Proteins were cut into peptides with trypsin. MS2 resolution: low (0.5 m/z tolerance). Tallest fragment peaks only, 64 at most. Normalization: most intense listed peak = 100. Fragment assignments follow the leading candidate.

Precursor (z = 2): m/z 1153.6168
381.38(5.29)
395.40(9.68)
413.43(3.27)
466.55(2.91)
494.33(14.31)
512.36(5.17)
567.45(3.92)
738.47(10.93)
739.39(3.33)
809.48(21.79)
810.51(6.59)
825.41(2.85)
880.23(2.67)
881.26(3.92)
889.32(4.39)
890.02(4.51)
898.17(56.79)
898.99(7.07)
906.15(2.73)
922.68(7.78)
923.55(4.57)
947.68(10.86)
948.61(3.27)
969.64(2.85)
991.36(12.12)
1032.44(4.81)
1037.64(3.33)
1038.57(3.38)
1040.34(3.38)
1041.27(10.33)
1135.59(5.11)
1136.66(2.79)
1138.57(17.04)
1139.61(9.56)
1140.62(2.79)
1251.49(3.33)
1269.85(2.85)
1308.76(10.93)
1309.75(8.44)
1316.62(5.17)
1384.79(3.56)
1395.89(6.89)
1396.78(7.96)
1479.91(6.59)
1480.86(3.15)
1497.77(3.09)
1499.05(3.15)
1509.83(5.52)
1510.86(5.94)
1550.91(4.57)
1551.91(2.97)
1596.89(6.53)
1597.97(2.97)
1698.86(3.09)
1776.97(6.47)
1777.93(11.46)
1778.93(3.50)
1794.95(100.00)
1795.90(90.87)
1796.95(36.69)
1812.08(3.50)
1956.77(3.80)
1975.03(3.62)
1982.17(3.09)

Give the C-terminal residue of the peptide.
K, that is, lysine.

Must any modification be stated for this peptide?
The answer is no.

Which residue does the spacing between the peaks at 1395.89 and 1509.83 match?
The interval measures 113.94 and matches asparagine (N), residue mass 114.04.

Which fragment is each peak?
395.40 (b4-H2O), 413.43 (b4), 494.33 (b5-H2O), 512.36 (b5), 567.45 (y5), 738.47 (y7), 739.39 (y7 iso1), 809.48 (y8), 810.51 (y8 iso1), 898.17 (y18 2+), 922.68 (y9), 923.55 (y9 iso1), 947.68 (y19 2+), 991.36 (y20 2+), 1038.57 (b11-NH3), 1138.57 (y11), 1139.61 (y11 iso1), 1269.85 (b13), 1308.76 (y13), 1309.75 (y13 iso1), 1384.79 (b14), 1395.89 (y14), 1479.91 (b15-H2O), 1497.77 (b15), 1509.83 (y15), 1510.86 (y15 iso1), 1550.91 (b16-H2O), 1596.89 (y16), 1776.97 (y18-H2O), 1777.93 (y18-NH3), 1778.93 (y18-NH3 iso1), 1794.95 (y18), 1795.90 (y18 iso1)

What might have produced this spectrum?
LIVSVPTSNSGITDIAGNAYSVK 99%

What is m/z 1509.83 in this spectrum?
You are looking at y15 at m/z 1509.83, which corresponds to the last 15 residues (NSGITDIAGNAYSVK), charge 1+.

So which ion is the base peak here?
m/z 1794.95 is due to y18, that is, the last 18 residues (PTSNSGITDIAGNAYSVK), charge 1+.

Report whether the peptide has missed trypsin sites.
No missed cleavages.

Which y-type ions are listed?
y5, y7, y8, y9, y11, y13, y14, y15, y16, y18, y19 and y20.